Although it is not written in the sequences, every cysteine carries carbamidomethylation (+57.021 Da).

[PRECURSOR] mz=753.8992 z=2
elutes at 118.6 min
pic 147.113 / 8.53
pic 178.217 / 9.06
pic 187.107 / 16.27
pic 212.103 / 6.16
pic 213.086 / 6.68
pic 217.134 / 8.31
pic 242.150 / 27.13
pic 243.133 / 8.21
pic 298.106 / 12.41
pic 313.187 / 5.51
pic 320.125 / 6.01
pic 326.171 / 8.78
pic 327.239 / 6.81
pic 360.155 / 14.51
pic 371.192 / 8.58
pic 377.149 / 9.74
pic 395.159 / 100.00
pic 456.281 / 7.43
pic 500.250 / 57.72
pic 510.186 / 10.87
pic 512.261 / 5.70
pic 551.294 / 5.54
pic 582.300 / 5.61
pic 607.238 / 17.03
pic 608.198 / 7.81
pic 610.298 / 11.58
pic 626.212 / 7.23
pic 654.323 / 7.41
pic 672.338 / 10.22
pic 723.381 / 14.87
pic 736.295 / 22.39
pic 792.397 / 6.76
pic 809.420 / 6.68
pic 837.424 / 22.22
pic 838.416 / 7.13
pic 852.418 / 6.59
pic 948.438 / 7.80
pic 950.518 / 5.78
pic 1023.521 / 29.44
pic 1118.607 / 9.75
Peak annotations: y2 +PA 187.107, y5 +HLN 551.294, y9 1023.521, y9++ 512.261, b3 +AGL 242.150
Top candidate: AGLLEPEVFHLNPA (likely)
Neutral mass: 1505.784 Da

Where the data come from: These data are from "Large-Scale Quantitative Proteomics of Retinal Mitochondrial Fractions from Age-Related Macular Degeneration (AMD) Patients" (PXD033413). Organism: Homo sapiens. Sample conditions: material: retinal pigment epithelium, organelle-enriched fraction; clinical group: early AMD (Minnesota Grading System stage 2). The digest was prepared with trypsin. Spectra were acquired on Orbitrap Fusion Lumos.